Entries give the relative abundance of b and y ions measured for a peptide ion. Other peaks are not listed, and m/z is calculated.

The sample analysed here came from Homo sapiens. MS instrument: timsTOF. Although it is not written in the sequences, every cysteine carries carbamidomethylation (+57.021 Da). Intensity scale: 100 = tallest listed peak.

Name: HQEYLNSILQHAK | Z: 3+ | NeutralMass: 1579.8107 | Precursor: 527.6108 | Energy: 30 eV
266.125 / 82% b2
298.679 / 92% y5++
336.161 / 50% b5++
355.209 / 28% y3
355.221 / 99% y6++
395.167 / 69% b3
436.698 / 45% b7++
483.267 / 40% y4
558.231 / 74% b4
596.352 / 78% y5
671.315 / 40% b5
709.436 / 73% y6
785.358 / 35% b6
796.468 / 72% y7
872.390 / 100% b7
910.510 / 77% y8
1098.558 / 53% b9

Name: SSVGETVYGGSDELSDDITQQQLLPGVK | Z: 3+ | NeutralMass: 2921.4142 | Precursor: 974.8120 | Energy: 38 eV
274.140 / 39% b3
303.203 / 54% y3
400.255 / 89% y4
460.204 / 85% b5
513.340 / 100% y5
556.327 / 27% y10++
612.869 / 39% y11++
626.424 / 45% y6
660.320 / 19% b7
754.482 / 30% y7
771.412 / 49% y14++
823.383 / 32% b8
882.541 / 23% y8
892.475 / 47% y16++
937.426 / 27% b10
1010.599 / 18% y9
1022.016 / 21% y19++
1111.647 / 13% y10
1132.058 / 29% y21++
1139.485 / 15% b12
1268.528 / 19% b13
1339.758 / 28% y12

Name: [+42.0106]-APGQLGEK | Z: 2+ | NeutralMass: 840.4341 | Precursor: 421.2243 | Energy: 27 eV
333.177 / 59% y3
446.261 / 100% y4
509.272 / 49% b5
631.341 / 47% y6
695.336 / 21% b7
728.394 / 42% y7

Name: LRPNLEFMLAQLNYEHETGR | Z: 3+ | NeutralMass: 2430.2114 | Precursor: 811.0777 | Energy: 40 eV
333.188 / 45% y3
362.211 / 49% b6++
435.745 / 61% b7++
481.288 / 88% b4
501.265 / 65% b8++
503.223 / 73% y8++
557.807 / 57% b9++
559.765 / 64% y9++
593.326 / 43% b10++
594.372 / 14% b5
599.290 / 66% y5
657.355 / 74% b11++
659.313 / 88% y11++
713.897 / 47% b12++
723.415 / 46% b6
728.332 / 64% y6
770.919 / 53% b13++
852.451 / 55% b14++
870.483 / 100% b7
891.396 / 26% y7
985.501 / 38% b16++
1001.524 / 63% b8
1005.438 / 45% y8
1100.546 / 34% b18++
1114.608 / 44% b9
1118.522 / 49% y9
1185.645 / 23% b10
1246.581 / 43% y10
1313.703 / 15% b11
1317.618 / 32% y11
1426.787 / 45% b12